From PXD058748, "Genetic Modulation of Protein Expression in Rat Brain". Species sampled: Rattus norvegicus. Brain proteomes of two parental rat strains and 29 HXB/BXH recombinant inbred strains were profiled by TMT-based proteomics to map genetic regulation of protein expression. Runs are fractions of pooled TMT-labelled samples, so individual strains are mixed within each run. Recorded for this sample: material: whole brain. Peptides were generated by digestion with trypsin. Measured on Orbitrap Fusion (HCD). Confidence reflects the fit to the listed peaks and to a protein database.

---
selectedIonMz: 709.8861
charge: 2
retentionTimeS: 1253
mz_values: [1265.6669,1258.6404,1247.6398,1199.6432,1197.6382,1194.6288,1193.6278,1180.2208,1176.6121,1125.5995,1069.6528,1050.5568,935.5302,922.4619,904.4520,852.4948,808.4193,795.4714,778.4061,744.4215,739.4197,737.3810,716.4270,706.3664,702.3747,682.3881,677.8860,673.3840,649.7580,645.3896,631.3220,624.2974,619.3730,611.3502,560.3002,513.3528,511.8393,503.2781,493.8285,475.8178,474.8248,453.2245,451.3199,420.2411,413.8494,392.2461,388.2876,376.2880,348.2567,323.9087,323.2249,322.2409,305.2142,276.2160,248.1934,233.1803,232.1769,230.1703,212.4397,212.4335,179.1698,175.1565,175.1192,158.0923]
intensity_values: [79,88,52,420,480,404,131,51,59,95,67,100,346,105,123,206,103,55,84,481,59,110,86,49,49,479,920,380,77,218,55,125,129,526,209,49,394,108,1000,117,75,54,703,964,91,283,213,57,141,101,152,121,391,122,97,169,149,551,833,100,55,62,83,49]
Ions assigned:
451.32,y(1) +K[TMTpro]
611.35,y(2) +C[Carbamidomethyl]
682.39,y(3) +A
795.47,y(4) +L
852.49,y(5) +G
420.24,b(1) +[TMTpro]-D
624.30,b(3) +M[Oxidation]G
737.38,b(4) +L
808.42,b(5) +A
935.53,y(6)-CH4SO
503.28,b(2)-CH4SO
560.30,b(3)-CH4SO
673.38,b(4)-CH4SO
744.42,b(5)-CH4SO
904.45,b(6)-CH4SO
392.25,a(1)
677.89,p-CH4SO(2+)
305.21,whole tag
Likeliest peptide: [TMTpro]-DM[Oxidation]GLAC[Carbamidomethyl]K[TMTpro] (very strong, 99%)
PTMs: a TMTpro tag on the N-terminus, oxidation on M2, carbamidomethylation on C6 and a TMTpro tag on K7
Elemental formula: C47[13C]14H105N11[15N]4O18S2
Calculated monoisotopic mass: 1417.7555 Da
Share of listed intensity explained: 46%
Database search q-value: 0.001
Source protein: Cytochrome c oxidase assembly factor 7 (Coa7, A6JYU7)
Location: 167-173
Species: Rattus norvegicus
Precursor neutral mass: 1417.758 Da
Residues the ladder does not order: none